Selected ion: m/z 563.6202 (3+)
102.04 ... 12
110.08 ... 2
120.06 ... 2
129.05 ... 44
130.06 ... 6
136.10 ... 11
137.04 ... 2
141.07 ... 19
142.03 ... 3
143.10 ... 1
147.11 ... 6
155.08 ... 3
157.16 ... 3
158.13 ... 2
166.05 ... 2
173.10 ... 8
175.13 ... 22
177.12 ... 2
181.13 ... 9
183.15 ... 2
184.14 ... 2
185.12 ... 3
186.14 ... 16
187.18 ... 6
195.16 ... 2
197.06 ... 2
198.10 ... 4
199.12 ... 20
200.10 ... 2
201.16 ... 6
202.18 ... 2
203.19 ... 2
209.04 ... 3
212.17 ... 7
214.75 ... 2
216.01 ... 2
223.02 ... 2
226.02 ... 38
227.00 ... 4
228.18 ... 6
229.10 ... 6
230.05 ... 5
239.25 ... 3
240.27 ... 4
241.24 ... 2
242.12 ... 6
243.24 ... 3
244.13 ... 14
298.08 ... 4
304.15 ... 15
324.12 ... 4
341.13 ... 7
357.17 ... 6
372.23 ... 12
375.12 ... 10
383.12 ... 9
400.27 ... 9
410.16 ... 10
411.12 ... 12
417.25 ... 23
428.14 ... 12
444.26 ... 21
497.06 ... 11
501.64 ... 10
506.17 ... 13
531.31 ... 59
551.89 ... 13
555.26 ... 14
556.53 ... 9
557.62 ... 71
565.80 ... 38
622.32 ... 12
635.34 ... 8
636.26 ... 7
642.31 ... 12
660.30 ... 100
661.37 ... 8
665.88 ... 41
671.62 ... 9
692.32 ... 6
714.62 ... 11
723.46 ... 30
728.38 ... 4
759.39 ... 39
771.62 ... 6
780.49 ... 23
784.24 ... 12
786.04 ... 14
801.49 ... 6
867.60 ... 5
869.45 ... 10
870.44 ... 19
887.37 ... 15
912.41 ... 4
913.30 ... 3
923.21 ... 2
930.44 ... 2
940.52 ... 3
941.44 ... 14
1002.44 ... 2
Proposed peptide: ENDSLKDKVENLER (99%)
Modifications: none; Cleavages seen: 13 of 13; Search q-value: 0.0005; Stretches of unproven order: none
Fragment annotation: y_5 = 660.30, precursor-18^3 = 557.62, y_4 = 531.31, y_11^2 = 665.88, y_6 = 759.39, y_9^2 = 565.80, b_2-18 = 226.02, y_12^2 = 723.46, y_13^2 = 780.49, y_3 = 417.25, y_1 = 175.13, y_7^2 or y_11^3 = 444.26, y_7-17 = 870.44, y_2 = 304.15, y_7 = 887.37, b_2 = 244.13, a_1 = 102.04, b_4-18 = 428.14, y_10^2 = 622.32, y_5-18 = 642.31, y_7-18 = 869.45, y_8^2 = 501.64, y_3-17 = 400.27, y_5 13C = 661.37, b_3-18 = 341.13, b_8-18 = 912.41, y_1-18 = 157.16, b_8-18 13C = 913.30, b_8 = 930.44, y_8 = 1002.44

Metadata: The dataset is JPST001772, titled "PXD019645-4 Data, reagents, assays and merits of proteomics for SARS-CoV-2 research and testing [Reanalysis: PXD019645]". Digestion: trypsin. The mass spectrometer was Orbitrap Fusion Lumos. Low-resolution MS/MS; allow 0.5 m/z on fragment masses.